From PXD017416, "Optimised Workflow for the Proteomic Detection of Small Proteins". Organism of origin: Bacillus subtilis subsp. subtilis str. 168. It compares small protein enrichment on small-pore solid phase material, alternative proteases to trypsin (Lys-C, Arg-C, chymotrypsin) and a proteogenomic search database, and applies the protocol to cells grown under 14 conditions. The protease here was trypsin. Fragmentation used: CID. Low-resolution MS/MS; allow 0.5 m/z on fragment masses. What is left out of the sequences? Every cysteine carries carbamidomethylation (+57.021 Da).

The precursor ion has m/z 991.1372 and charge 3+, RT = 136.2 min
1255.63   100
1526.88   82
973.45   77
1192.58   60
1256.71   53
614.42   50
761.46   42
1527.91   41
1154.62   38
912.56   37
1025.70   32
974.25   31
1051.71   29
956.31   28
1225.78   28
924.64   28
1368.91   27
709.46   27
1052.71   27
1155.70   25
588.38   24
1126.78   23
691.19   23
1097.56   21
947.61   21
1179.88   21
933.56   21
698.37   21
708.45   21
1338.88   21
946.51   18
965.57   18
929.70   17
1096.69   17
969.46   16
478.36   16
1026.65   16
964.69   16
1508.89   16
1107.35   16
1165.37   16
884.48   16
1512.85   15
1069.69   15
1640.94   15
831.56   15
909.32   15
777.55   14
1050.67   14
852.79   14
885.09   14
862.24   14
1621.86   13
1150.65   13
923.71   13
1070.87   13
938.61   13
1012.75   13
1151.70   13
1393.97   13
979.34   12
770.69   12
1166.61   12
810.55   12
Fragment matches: 614.42 is y5 | 761.46 is y6 +F | 933.56 is y8 +TA | 1096.69 is y9 +Y | 1225.78 is y10 +E | 770.69 is y13++ +INS | 884.48 is y15++ +LD | 1192.58 is y21++ | 588.38 is b5 | 938.61 is b17++ | 1179.88 is b21++ | 929.70 is b17-H2O++
ID: NLFNVPETSSN(+0.98)LDINSEYTAFPVENR, probability 0.40; alternatively NLFNVPETSSNLDIN(+0.98)SEYTAFPVENR, probability 0.40